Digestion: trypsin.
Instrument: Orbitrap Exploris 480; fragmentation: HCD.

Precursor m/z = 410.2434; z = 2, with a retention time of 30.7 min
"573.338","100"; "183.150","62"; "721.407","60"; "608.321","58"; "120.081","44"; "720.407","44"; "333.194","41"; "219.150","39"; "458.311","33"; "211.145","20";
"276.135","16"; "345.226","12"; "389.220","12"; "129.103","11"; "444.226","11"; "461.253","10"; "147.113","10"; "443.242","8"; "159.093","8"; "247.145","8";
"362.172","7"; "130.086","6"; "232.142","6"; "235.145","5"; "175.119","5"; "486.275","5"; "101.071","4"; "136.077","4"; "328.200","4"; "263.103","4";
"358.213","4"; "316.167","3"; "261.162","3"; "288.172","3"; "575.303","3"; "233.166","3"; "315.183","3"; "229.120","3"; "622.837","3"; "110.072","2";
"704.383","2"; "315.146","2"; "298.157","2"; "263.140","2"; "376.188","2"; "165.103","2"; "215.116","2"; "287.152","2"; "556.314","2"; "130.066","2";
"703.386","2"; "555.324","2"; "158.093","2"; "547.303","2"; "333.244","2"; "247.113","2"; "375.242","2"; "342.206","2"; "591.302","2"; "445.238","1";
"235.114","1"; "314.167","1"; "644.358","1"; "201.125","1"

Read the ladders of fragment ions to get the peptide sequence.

The precursor ion (m/z 410.2434, charge 2+) has a neutral mass of 818.472 Da.

Series: y; read from: C-terminus; start: water plus a proton (19.018):
y1 175.119: +156.101 = R
y2 232.142: +57.023 = G
y3 345.226: +113.084 = L/I
y4 458.311: +113.085 = L/I
y5 573.338: +115.027 = D
y6 720.407: +147.069 = F
Delta (MH+ - last y): 99.07 = V

b series, reading in from the N-terminus, initial value a proton (1.007):
b2 247.145: +246.138 = a gap, perhaps F + V
b3 362.172: +115.027 = D

Assigned peptide VFDILGR, theoretical mass 818.465 Da. Telling L from I takes more than these masses.

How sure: 99%
Fragment annotation: y5 = 573.338 | imm(F) = 120.081 | y6 = 720.407 | a2 = 219.150 | y4 = 458.311 | y3 = 345.226 | b2 = 247.145 | b3 = 362.172 | y2 = 232.142 | y1 = 175.119 | y3-NH3 = 328.200 | FD internal = 263.103 | DI internal = 229.120 | FDI internal = 376.188 | y2-NH3 = 215.116 | y5-NH3 = 556.314 | y6-NH3 = 703.386 | y5-H2O = 555.324 | y1-NH3 = 158.093 | DIL internal = 342.206 | DI-CO internal = 201.125